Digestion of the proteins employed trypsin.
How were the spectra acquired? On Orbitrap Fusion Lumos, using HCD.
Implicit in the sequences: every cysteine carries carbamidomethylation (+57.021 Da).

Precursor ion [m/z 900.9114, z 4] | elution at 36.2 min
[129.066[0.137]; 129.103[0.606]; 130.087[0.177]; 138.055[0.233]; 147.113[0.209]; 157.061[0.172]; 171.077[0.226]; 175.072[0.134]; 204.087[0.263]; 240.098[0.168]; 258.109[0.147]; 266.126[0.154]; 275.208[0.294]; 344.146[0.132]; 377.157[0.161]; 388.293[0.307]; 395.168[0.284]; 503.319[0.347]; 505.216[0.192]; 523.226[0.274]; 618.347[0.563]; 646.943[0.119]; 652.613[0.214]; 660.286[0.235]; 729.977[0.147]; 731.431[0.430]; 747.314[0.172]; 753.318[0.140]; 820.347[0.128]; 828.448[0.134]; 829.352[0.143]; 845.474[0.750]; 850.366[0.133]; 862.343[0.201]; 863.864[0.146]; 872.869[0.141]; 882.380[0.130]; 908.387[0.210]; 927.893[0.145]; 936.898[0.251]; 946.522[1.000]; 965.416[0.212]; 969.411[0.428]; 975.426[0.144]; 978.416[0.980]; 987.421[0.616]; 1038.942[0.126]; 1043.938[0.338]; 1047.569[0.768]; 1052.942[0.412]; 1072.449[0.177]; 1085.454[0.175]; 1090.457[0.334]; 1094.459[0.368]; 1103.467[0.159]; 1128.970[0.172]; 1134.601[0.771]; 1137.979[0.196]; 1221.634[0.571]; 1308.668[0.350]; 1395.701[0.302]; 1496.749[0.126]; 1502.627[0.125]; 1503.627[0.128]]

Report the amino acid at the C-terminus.
It is lysine (K).

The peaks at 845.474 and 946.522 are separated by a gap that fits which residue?
The residue mass of threonine (T) is 101.048, which matches the gap of 101.048.

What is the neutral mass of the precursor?
Multiplying (m/z − 1.00728) by 4 gives a neutral mass of 3599.616 Da.

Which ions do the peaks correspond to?
  946.522 y8
  978.416 b18-H2O++
  1134.601 y10
  1047.569 y9
  845.474 y7
  987.421 b18++
  129.103 y1-H2O
  1221.634 y11
  618.347 y5
  731.431 y6
  1052.942 b19++
  1094.459 b20-H2O++
  1308.668 y12
  503.319 y4
  1043.938 b19-H2O++
  1090.457 b9
  388.293 y3
  1395.701 y13
  275.208 y2
  395.168 b3
  523.226 b4
  936.898 b17++
  660.286 b5
  908.387 b16++
  147.113 y1
  862.343 b7
  1137.979 b21-H2O++
  505.216 b4-H2O
  1072.449 b9-H2O
  130.087 y1-NH3
  747.314 b6
  157.061 int(SS-H2O)
  240.098 b2-H2O
  377.157 b3-H2O
  1103.467 b20++
  266.126 int(QH)
  258.109 b2
  863.864 b15-H2O++
  927.893 b17-H2O++
  975.426 b8
  829.352 b14++
  872.869 b15++
  129.066 int(AG)
  828.448 y7-NH3
  175.072 int(SS)
  344.146 int(DLD)
  820.347 b14-H2O++
  1503.627 b13-H2O iso1
  1496.749 y14
  1502.627 b13-H2O

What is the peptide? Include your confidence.
EQHQHSDLDSNQTHSAGTMTSSSSTTNIDDLKK
Confidence in the match: confident
Not ruled out: n/a

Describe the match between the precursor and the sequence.
The expected m/z is 900.9080, making the error +3.7 ppm.

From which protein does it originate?
Cytoskeleton-associated protein 5 (Ckap5, A2AGT5, Mus musculus), residues 1990 to 2022.